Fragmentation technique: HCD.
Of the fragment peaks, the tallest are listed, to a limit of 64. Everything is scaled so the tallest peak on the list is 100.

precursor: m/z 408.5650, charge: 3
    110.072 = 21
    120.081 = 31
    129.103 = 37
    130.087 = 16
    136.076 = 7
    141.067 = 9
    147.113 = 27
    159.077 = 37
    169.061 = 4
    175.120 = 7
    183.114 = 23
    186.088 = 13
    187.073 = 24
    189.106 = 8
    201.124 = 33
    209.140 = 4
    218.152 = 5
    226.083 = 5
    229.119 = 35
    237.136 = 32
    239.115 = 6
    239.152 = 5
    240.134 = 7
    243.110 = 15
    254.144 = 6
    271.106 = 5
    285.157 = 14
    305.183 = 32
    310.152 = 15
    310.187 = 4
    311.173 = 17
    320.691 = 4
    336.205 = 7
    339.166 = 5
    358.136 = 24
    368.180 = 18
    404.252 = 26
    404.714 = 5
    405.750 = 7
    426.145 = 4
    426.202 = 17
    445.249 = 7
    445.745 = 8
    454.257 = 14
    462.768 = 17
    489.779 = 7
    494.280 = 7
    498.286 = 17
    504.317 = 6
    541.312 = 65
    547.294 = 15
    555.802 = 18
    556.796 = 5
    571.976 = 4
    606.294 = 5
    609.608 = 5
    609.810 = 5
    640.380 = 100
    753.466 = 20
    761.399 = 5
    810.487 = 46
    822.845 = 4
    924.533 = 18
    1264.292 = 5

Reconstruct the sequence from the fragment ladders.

Neutral mass 1222.673 Da (precursor m/z 408.5650, 3+).

y ladder from the C-terminus, baseline water + proton = 19.018:
y1 147.113: +128.095 = K
y2 218.152: +71.039 = A
y3 305.183: +87.031 = S
y4 404.252: +99.069 = V
y5 541.312: +137.060 = H
y6 640.380: +99.068 = V
y7 753.466: +113.086 = L/I
y8 810.487: +57.021 = G
y9 924.533: +114.046 = N
Delta (MH+ - last y): 299.15 = a mass that would fit L/I + W

What the steps support is [gap 299.15]NGLVHVSAK; they leave the rest open. Any L could be I.

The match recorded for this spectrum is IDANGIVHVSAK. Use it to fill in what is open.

IDA weighs 299.148, for the gap of 299.15.
Calculated mass 1222.667 Da; observed 1222.673 Da.

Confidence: 0.99
Marked peaks: imm(H) 110.072; y1-H2O 129.103; y1-NH3 130.087; int(SA-H2O) 141.067; y1 147.113; int(SA) 159.077; int(AN) 186.088; int(DA) 187.073; a2 201.124; int(VH-CO) 209.140; y2 218.152; b2 229.119; int(VH) 237.136; int(ANG) 243.110; int(NGI) 285.157; y3 305.183; y6++ 320.691; int(VHV) 336.205; int(DANG) 358.136; y4 404.252; y8++ 405.750; y9-NH3++ 454.257; y9++ 462.768; y10-NH3++ 489.779; y10++ 498.286; y5 541.312; y11-NH3++ 547.294; y11++ 555.802; y6 640.380; y7 753.466; y8 810.487; y9 924.533